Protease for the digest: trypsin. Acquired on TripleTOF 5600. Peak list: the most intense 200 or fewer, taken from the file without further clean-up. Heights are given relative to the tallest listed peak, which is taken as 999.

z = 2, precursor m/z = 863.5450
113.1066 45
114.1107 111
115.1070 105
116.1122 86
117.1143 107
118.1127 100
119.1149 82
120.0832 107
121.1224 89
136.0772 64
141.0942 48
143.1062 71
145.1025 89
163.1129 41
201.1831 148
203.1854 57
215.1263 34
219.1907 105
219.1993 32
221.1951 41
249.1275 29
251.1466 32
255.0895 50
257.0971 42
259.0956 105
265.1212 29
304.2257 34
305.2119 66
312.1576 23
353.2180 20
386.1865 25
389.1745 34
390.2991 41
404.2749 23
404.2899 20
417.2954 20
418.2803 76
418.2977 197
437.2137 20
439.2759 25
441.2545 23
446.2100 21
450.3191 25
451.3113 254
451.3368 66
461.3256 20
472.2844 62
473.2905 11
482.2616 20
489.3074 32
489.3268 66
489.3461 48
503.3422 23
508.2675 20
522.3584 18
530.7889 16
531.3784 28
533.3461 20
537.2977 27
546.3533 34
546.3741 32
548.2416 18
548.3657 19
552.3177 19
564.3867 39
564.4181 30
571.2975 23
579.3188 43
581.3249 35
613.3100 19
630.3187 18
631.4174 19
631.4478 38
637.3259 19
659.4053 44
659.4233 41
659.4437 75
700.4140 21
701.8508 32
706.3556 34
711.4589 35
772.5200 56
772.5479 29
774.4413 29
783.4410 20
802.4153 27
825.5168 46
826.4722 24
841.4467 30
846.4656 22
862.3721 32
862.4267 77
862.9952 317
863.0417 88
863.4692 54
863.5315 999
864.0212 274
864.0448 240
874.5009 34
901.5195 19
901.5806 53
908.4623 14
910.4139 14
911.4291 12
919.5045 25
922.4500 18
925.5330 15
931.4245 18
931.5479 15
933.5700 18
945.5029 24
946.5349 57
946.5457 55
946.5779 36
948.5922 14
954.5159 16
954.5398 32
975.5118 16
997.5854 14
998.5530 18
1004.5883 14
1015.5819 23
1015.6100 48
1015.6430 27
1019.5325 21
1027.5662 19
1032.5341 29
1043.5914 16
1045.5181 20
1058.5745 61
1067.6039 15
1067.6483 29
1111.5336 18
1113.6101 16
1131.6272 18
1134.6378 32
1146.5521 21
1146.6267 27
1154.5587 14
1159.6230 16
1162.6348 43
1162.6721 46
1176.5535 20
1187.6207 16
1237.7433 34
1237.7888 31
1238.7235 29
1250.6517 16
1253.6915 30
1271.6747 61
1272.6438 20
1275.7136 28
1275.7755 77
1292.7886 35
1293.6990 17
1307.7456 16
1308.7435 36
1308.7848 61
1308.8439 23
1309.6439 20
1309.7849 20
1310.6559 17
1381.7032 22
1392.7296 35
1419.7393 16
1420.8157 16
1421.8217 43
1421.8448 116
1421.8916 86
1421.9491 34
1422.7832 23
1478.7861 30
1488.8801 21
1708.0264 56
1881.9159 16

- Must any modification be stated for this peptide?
  Yep: an iTRAQ 8-plex tag on the N-terminus and an iTRAQ 8-plex tag on K10.

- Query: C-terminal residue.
  The residue is lysine (K).

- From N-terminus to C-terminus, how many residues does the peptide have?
  10 amino acid residues.

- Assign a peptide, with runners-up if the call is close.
  (+304.21)-LAGLLENFIK(+304.21) (confidence 99%)

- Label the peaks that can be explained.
  reporter ion	113.1066
reporter ion	114.1107
reporter ion	115.1070
reporter ion	116.1122
reporter ion	117.1143
reporter ion	118.1127
reporter ion	119.1149
reporter ion	121.1224
whole tag	305.2119
a1	390.2991
b1	418.2977
y1	451.3113
b2	489.3268
b3	546.3533
a4	631.4478
b4	659.4437
y3	711.4589
b5	772.5200
y4	825.5168
b6	901.5806
y5	954.5398
b7-H2O	997.5854
b7	1015.6100
y6	1067.6483
b8	1162.6721
y8	1237.7433
b9	1275.7755
y9	1308.7848
y9 M+1	1309.7849

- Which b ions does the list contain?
  b1, b2, b3, b4, b5, b6, b7, b8 and b9.

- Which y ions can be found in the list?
  y1, y3, y4, y5, y6, y8 and y9.

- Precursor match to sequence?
  The error is +6.0 ppm relative to the theoretical m/z of 863.5398.

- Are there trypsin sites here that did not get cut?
  No site was missed.